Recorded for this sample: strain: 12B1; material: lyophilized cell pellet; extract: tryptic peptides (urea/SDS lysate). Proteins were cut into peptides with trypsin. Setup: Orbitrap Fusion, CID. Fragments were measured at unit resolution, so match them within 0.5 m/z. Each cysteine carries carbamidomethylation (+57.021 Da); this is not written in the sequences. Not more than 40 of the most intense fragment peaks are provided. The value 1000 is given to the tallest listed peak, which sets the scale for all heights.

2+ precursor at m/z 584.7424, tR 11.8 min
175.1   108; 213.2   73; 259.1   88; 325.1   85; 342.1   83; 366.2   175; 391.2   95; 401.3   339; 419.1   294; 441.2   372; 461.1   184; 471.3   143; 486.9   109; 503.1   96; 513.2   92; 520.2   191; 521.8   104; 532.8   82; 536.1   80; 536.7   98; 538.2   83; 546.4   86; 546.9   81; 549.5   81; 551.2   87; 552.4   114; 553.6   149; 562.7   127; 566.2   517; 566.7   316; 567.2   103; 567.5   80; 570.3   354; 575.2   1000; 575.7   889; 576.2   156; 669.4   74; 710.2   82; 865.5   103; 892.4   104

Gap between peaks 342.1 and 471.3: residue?
Gap of 129.2 observed, consistent with residue mass 129.0 for glutamate (E).

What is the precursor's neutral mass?
Neutral mass: 1167.470 Da; formula: (m/z − 1.00728) × 2.

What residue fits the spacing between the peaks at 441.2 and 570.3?
Gap: 129.1 | Match: glutamate (E) | Residue mass: 129.0

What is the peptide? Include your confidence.
[Gln->pyro-Glu]-QTEEQEHER
Estimated confidence: 99%

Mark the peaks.
  175.1 y_1
  441.2 y_3
  570.3 y_4
  213.2 b_2
  342.1 b_3
  471.3 b_4
  865.5 b_7
  325.1 b_3-NH3
  710.2 b_6-H2O
  575.2 parent-H2O++

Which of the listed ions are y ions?
y1, y3 and y4.